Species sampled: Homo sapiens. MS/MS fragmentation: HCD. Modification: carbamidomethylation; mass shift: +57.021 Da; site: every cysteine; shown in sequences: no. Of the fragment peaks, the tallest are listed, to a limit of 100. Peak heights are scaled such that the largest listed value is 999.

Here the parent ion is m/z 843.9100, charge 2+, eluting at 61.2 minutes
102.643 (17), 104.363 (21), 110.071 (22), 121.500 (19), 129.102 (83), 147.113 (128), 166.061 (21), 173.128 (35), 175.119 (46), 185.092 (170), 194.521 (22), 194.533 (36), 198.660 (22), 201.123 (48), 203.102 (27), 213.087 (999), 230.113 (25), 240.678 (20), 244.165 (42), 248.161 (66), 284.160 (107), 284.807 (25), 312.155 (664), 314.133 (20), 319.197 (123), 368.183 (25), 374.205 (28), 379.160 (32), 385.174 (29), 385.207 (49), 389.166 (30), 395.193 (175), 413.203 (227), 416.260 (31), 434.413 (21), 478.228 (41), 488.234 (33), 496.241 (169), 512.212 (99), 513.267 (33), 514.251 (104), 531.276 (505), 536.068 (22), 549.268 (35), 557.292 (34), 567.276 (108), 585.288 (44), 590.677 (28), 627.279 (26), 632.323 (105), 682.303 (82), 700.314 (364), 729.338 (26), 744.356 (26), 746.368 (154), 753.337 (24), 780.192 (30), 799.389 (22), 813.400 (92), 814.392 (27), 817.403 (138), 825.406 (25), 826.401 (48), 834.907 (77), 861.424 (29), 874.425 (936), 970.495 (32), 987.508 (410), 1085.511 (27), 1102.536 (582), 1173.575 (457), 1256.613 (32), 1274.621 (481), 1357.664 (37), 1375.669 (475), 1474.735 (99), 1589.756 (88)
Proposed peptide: PDVTTADIGANTPDATK - firm
Modifications: none | Precursor mass error: -3.2 ppm | Matched intensity: 90% | Species: Homo sapiens | Order not shown by the fragments: P13-D14
Peak annotations: y1 at 147.11, y2 at 248.16, y3 at 319.20, y5 at 531.28, y6 at 632.32, y7 at 746.37, y8 at 817.40, y9 at 874.43, y10 at 987.51, y11 at 1102.54, y12 at 1173.58, y13 at 1274.62, y14 at 1375.67, y15 at 1474.74, y16 at 1589.76, b2 at 213.09, b3 at 312.16, b4 at 413.20, b5 at 514.25, b6 at 585.29, b7 at 700.31, b8 at 813.40, y1-H2O at 129.10, y5-H2O at 513.27, y7-NH3 at 729.34, y8-H2O at 799.39, y11-NH3 at 1085.51, y13-H2O at 1256.61, y14-H2O at 1357.66, b4-H2O at 395.19, b5-H2O at 496.24, b6-H2O at 567.28, b7-H2O at 682.30, a2 at 185.09, a3 at 284.16, a4 at 385.21, a6 at 557.29, parent-H2O++ at 834.91, VT-CO internal at 173.13, VT internal at 201.12, TT internal at 203.10, TPD internal at 314.13, TPDA internal at 385.17, TTAD internal at 389.17